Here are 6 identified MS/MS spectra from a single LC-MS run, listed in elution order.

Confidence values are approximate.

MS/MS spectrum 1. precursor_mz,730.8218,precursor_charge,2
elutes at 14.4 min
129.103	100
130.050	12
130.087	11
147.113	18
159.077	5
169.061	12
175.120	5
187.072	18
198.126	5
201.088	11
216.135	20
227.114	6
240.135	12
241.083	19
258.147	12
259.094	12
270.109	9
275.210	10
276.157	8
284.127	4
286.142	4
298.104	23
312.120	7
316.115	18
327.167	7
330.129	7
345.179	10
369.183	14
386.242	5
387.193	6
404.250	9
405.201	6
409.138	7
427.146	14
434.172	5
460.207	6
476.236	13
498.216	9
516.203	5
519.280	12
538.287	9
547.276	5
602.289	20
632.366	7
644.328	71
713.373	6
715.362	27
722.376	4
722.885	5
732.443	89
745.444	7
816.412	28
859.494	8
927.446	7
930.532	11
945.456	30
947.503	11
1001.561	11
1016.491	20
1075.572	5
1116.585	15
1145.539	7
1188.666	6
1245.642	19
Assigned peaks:
147.113,y1+ +K
276.157,y2+ +E
405.201,y3+ +E
476.236,y4+ +A
547.276,y5+ +A
644.328,y6+ +P
715.362,y7+ +A
816.412,y8+ +T
945.456,y9+ +E
1016.491,y10+ +A
1145.539,y11+ +E
187.072,b2+ +EG
316.115,b3+ +E
516.203,b5+ +EA
129.103,y1-H2O+
130.087,y1-NH3+
258.147,y2-H2O+
387.193,y3-H2O+
927.446,y9-H2O+
169.061,b2-H2O+
298.104,b3-H2O+
427.146,b4-H2O+
159.077,a2+
240.135,internal-APA
312.120,internal-EEA-H2O
330.129,internal-EEA
Proposed peptides:
* EGEEAETAPAAEEK (very high, 99%)
Mods: none
Precursor error: -1.6 ppm
Matched intensity: 53%
Cleavages seen: 12 of 13

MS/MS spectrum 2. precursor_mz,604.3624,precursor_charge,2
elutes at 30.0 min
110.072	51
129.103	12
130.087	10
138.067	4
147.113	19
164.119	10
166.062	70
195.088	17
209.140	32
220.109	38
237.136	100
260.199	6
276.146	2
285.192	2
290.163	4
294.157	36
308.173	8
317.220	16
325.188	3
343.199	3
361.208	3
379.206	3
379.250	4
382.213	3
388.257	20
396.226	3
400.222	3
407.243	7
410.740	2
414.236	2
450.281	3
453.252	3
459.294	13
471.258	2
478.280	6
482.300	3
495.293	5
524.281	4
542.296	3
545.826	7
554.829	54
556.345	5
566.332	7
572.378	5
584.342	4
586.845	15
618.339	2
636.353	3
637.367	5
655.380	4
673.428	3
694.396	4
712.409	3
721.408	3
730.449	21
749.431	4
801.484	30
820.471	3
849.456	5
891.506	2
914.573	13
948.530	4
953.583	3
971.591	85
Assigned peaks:
147.113,y1+ +K
260.199,y2+ +L
317.220,y3+ +G
388.257,y4+ +A
459.294,y5+ +A
572.378,y6+ +L
673.428,y7+ +T
730.449,y8+ +G
801.484,y9+ +A
914.573,y10+ +L
971.591,y11+ +G
554.829,y12++ +H
237.136,b2+ +VH
294.157,b3+ +G
407.243,b4+ +L
478.280,b5+ +A
636.353,b7+ +GT
749.431,b8+ +L
820.471,b9+ +A
410.740,b9++
891.506,b10+ +A
948.530,b11+ +G
129.103,y1-H2O+
130.087,y1-NH3+
953.583,y11-H2O+
545.826,y12-H2O++
276.146,b3-H2O+
618.339,b7-H2O+
209.140,a2+
450.281,a5+
195.088,internal-HG
308.173,internal-HGL
343.199,internal-LAGT
110.072,immonium H
Proposed peptides:
* VHGLAGTLAAGLK (very high, 99%)
Mods: none
Precursor error: +1.5 ppm
Matched intensity: 73%
Cleavages seen: 12 of 12

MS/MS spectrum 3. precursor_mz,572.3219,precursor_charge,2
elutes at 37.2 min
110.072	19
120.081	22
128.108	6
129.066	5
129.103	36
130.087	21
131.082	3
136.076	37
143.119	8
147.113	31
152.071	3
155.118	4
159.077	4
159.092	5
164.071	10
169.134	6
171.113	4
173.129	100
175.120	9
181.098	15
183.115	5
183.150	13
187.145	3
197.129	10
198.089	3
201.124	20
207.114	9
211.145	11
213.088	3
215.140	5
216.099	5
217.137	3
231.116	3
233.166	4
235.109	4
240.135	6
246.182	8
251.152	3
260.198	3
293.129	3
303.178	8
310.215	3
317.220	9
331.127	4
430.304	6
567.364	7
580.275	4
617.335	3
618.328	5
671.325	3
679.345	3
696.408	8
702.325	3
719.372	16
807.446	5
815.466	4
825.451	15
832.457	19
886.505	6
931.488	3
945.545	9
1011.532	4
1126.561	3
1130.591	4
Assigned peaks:
147.113,y1+ +K
260.198,y2+ +L
815.466,y8+
886.505,y9+ +A
159.077,b2+ +AS
129.103,y1-H2O+
130.087,y1-NH3+
240.135,b3-H2O+
131.082,a2+
Proposed peptides:
* ASVANGLEAALK (high, 90%)
Mods: none
Precursor error: -0.3 ppm
Matched intensity: 18%
Cleavages seen: 5 of 11

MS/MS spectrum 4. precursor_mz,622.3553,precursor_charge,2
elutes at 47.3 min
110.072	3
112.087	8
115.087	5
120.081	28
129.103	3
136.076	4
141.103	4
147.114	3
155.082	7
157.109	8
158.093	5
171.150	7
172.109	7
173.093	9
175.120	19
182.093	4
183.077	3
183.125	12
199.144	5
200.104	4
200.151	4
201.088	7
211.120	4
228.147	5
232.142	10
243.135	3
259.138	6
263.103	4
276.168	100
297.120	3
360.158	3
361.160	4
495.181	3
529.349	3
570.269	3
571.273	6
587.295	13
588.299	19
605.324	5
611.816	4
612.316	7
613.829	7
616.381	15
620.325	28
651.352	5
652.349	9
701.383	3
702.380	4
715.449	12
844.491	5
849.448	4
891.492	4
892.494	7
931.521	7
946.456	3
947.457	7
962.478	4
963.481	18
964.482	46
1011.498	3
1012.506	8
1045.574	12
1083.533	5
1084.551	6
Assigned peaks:
147.114,y1+ +K
605.324,y5+
1045.574,y10+
199.144,b2+ +VV
129.103,y1-H2O+
588.299,y5-NH3+
171.150,a2+
120.081,immonium F
Proposed peptides:
* VVAAALNPVDFK (high, 90%)
Mods: none
Precursor error: -0.9 ppm
Matched intensity: 14%
Cleavages seen: 3 of 11

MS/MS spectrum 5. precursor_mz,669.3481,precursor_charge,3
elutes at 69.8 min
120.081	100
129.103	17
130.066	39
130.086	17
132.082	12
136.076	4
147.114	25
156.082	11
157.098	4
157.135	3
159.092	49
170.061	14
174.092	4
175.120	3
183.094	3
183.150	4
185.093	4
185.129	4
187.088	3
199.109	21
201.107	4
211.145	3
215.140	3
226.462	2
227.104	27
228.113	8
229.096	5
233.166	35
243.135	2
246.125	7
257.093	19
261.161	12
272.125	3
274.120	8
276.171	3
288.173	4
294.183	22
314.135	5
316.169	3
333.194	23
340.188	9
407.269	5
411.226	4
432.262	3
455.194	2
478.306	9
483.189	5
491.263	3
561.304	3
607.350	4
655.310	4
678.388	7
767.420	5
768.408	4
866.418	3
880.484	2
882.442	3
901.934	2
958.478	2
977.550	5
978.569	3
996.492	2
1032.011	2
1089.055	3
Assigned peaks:
147.114,y1+ +K
491.263,y4+ +WAS
767.420,y6+ +YL
880.484,y7+ +I
977.550,y8+ +P
655.310,b5+
768.408,b6+ +I
882.442,b7+ +N
129.103,y1-H2O+
130.086,y1-NH3+
120.081,immonium F
136.076,immonium Y
159.092,immonium W
Proposed peptides:
* KYSEFINFPIYLWASK (high, 90%)
Mods: none
Precursor error: -6.2 ppm
Matched intensity: 38%
Cleavages seen: 8 of 15

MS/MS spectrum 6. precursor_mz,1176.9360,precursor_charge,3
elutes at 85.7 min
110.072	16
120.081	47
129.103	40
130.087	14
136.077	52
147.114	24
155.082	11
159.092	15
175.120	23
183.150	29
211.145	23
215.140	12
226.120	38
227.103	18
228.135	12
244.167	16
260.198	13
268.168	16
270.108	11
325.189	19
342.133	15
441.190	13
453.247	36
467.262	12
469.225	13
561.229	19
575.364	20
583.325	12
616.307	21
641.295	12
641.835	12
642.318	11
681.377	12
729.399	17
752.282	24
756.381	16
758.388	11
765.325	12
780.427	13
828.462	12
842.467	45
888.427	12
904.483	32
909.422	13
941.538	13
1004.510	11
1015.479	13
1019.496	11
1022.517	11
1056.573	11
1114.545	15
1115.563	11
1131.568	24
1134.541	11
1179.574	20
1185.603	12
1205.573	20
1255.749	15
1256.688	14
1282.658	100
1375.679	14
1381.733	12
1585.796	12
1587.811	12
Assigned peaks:
147.114,y1+ +K
244.167,y4++ +IIN
842.467,y7+ +PEE
941.538,y8+ +V
1056.573,y9+ +D
1282.658,y11+ +PE
641.835,y11++
1381.733,y12+ +V
756.381,b7+
1015.479,b9+ +MQ
1114.545,b10+ +V
1185.603,b11+ +A
129.103,y1-H2O+
130.087,y1-NH3+
1585.796,y28-NH3++
215.140,a2+
325.189,internal-PQV
342.133,internal-PED
453.247,internal-PQVQ
729.399,internal-PQVQYL
136.077,immonium Y
Proposed peptides:
* ELVDDLAMQVAAYPQVQYLVPEDVPEEIINK (high, 90%)
Mods: none
Precursor error: +3.3 ppm
Matched intensity: 41%
Cleavages seen: 11 of 30
Apparently also in the isolation window: VAGGPLGEITDPLYPGGSFDPLGLADDPEAFAELK [z=3] - b3+ 228.135, y2+ 260.198, y8+ 904.483, y10+ 1134.541, y11+ 1205.573, y13+ 1375.679

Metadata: Protein digestion was performed with trypsin. Acquired with HCD fragmentation.